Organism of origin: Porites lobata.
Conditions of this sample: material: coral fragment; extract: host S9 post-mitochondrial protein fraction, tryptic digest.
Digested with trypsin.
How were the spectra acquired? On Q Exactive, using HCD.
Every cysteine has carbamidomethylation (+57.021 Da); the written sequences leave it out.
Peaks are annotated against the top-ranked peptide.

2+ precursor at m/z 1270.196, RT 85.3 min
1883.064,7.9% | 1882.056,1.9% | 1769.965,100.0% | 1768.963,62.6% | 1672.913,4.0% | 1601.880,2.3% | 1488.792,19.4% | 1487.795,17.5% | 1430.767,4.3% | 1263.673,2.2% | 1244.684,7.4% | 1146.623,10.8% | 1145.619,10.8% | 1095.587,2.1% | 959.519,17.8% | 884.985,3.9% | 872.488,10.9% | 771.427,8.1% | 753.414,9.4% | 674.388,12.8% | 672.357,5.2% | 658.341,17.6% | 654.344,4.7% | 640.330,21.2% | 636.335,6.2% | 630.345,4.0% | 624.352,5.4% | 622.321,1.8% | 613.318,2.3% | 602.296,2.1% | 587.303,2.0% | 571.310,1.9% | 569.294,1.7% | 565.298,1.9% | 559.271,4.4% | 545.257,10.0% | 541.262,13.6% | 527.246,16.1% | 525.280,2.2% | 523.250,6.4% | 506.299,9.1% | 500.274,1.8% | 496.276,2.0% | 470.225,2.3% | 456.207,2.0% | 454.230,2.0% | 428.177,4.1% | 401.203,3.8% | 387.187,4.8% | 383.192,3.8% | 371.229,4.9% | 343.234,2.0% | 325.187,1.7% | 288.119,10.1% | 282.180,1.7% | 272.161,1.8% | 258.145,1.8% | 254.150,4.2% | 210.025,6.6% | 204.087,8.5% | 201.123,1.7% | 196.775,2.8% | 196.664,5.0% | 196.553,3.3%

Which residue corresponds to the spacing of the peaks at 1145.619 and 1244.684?
Difference 99.065, in line with valine (V) (residue mass 99.068).

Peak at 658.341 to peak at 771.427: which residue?
The difference is 113.086, which corresponds to leucine or isoleucine (L/I), residue mass 113.084.

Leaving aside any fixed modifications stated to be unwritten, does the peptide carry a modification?
None to report.

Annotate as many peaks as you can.
506.299 y4 | 674.388 y6 +PA | 872.488 y8 +PT | 959.519 y9 +S | 1145.619 y11 +SV | 1244.684 y12 +V | 1430.767 y13 +W | 1487.795 y14 +G | 1768.963 y17 +PAL | 884.985 y17++ | 1882.056 y18 +I | 201.123 b2 +LS | 272.161 b3 +A | 371.229 b4 +V | 587.303 b6 +SE | 658.341 b7 +A | 771.427 b8 +I | 254.150 b3-H2O | 569.294 b6-H2O | 640.330 b7-H2O | 753.414 b8-H2O | 343.234 a4 | 630.345 a7 | 258.145 internal SAV | 282.180 internal AIP | 288.119 internal SEA | 383.192 internal SPTP | 387.187 internal AVSE | 401.203 internal SEAI | 525.280 internal PALGW | 624.352 internal PALGWV | 1146.623 y11 isotope | 1488.792 y14 isotope | 1769.965 y17 isotope

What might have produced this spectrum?
LSAVSEAIPALGWVSVSPTPAPYVK 98%